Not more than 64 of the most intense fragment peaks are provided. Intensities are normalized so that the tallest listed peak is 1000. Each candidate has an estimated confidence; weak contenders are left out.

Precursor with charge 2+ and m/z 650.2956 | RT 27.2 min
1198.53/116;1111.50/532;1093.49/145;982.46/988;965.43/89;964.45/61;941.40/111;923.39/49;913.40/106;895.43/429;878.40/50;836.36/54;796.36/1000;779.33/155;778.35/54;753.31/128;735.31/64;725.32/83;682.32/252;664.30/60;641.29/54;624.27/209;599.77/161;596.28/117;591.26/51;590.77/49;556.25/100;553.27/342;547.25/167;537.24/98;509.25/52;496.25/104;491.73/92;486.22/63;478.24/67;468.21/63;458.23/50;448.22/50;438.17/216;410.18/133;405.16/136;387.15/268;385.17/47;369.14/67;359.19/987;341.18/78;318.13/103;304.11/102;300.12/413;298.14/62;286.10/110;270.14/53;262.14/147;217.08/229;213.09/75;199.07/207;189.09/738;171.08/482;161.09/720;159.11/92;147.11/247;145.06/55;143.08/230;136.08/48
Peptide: TSESVNEGHPDK (prob. 99%)
Molecular formula: C52H82N16O23; Bonds covered: 11 of 11; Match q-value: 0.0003; Precursor neutral mass: 1298.577 Da; Specificity: one end was not made by the enzyme; Order taken from the database: none
Annotated peaks:
796.36  y7
982.46  y9
359.19  y3
189.09  b2
161.09  a2
1111.50  y10
171.08  b2-H2O
895.43  y8
300.12  b3-H2O
553.27  y5
387.15  b4-H2O
682.32  y6
147.11  y1
217.08  int SE
438.17  int NEGH
199.07  int SE-H2O
547.25  y10-H2O 2+
599.77  y11 2+
779.33  y7-NH3
262.14  y2
1093.49  y10-H2O
405.16  b4
1198.53  y11
941.40  b9
286.10  int SES-H2O
913.40  a9
496.25  y4
318.13  b3
304.11  int SES
556.25  y10 2+
491.73  y9 2+
965.43  y9-NH3
341.18  y3-H2O
213.09  int PD
478.24  y4-H2O
486.22  b5-H2O
964.45  y9-H2O
664.30  y6-H2O
641.29  parent-H2O 2+
778.35  y7-H2O
591.26  y11-NH3 2+
878.40  y8-NH3
448.22  y8 2+
923.39  b9-H2O
590.77  y11-H2O 2+

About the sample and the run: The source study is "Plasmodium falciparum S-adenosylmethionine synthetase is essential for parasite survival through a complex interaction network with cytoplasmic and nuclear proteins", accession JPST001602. Cleavage enzyme: trypsin. Spectra were acquired by HCD fragmentation.